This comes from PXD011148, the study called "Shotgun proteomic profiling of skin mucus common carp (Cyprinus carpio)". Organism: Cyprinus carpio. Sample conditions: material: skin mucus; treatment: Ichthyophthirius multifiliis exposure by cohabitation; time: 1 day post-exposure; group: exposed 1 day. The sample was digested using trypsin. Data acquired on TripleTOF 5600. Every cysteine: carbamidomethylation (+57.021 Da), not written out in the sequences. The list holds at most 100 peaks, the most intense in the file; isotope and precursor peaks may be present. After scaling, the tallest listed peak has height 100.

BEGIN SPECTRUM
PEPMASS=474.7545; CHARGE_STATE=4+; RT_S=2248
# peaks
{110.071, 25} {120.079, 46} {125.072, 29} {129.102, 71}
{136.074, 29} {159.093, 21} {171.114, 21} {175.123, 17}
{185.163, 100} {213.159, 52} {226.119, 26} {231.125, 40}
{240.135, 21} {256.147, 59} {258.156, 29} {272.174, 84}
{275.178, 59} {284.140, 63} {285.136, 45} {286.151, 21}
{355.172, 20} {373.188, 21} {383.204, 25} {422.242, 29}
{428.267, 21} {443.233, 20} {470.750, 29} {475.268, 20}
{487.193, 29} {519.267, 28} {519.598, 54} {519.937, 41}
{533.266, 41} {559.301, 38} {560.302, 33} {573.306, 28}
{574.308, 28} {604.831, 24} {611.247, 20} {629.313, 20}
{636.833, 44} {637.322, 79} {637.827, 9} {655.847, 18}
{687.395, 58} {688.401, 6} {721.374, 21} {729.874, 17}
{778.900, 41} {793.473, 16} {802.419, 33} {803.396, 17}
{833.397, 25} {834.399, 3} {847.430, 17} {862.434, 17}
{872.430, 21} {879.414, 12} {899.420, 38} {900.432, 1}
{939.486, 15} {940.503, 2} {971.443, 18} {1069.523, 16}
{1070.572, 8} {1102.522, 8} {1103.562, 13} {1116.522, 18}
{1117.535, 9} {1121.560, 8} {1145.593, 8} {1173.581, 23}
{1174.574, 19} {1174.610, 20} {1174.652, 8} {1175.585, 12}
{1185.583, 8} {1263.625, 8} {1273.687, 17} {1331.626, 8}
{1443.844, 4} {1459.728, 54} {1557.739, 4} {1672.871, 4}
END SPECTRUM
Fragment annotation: 422.242 [y4] | 559.301 [y5 +H] | 687.395 [y6 +K] | 802.419 [y7 +D] | 939.486 [y8 +H] | 1173.581 [y10 +AY] | 636.833 [y11++ +V] | 729.874 [y12++ +W] | 519.267 [y13+++ +P] | 213.159 [b2 +VI] | 129.102 [y1-H2O] | 185.163 [a2] | 226.119 [internal GAP] | 487.193 [internal AYHD] | 110.071 [H immonium] | 120.079 [F immonium] | 136.074 [Y immonium] | 159.093 [W immonium] | 688.401 [y6 isotope]
Interpretation: VIGAPWVAYHDKHFAGK
Estimated confidence: 99%
Elemental formula: C91H130N24O21 | Calculated mass: 1894.9842 Da | Error: +2.5 ppm | Bond coverage: 10 of 16 | Observed mass: 1894.989 Da